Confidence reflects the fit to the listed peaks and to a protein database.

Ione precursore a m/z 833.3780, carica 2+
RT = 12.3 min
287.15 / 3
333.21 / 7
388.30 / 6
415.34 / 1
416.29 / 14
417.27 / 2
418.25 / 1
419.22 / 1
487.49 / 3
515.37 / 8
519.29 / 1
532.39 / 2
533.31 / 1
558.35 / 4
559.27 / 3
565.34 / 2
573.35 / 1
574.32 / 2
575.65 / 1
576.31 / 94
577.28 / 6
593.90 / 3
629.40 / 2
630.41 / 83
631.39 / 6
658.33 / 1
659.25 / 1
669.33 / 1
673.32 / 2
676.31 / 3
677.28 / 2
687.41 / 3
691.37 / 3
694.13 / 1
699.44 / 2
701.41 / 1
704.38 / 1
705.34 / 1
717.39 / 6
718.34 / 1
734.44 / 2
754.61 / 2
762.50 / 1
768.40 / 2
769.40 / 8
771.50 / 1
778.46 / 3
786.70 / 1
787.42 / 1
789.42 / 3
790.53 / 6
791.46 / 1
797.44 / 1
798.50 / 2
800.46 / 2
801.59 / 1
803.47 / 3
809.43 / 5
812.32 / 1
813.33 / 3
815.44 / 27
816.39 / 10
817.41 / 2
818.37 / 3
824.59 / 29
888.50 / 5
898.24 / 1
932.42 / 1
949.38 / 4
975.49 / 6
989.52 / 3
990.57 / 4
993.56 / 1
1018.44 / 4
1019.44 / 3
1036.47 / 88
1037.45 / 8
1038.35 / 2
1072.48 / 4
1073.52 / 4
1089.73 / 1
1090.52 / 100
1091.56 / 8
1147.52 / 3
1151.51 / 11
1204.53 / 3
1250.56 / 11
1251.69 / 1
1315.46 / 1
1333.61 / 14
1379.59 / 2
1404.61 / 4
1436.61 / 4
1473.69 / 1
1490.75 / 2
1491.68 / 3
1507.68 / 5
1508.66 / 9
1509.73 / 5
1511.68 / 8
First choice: (tmt)-GEVDSNGSDGGEASR 99%
Formula: C61[13C]4H105N20[15N]O30; Error: -1.6 ppm; Backbone bonds with an ion: 13 of 14; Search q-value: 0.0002; Taxon: Homo sapiens; Measured neutral mass: 1664.741 Da; Stretches of unproven order: N6-G7
Interpreted peaks:
- b1, 287.15
- y3, 333.21
- a2, 388.30
- b2, 416.29
- b2 13C, 417.27
- a3, 487.49
- b3, 515.37
- y6-H2O, 558.35
- y6, 576.31
- y6 13C, 577.28
- b4, 630.41
- b4 13C, 631.39
- y7, 691.37
- b5, 717.39
- b5 13C, 718.34
- y8, 778.46
- a6, 803.47
- b6-H2O, 813.33
- y9-NH3, 818.37
- prec-H2O 2+, 824.59
- b7, 888.50
- y10, 949.38
- b8, 975.49
- y11-H2O, 1018.44
- y11, 1036.47
- y11 13C, 1037.45
- b9-H2O, 1072.48
- b9, 1090.52
- b9 13C, 1091.56
- b10, 1147.52
- y12, 1151.51
- b11, 1204.53
- y13, 1250.56
- y13 13C, 1251.69
- b12, 1333.61
- y14, 1379.59
- b13, 1404.61
- b14, 1491.68

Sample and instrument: Biological source: Homo sapiens. Recorded for this sample: fraction: 2. Proteins were cut into peptides with trypsin. Instrument = Orbitrap Fusion Lumos; fragmentation = CID. Fragment masses are of low resolution, good to about 0.5 m/z.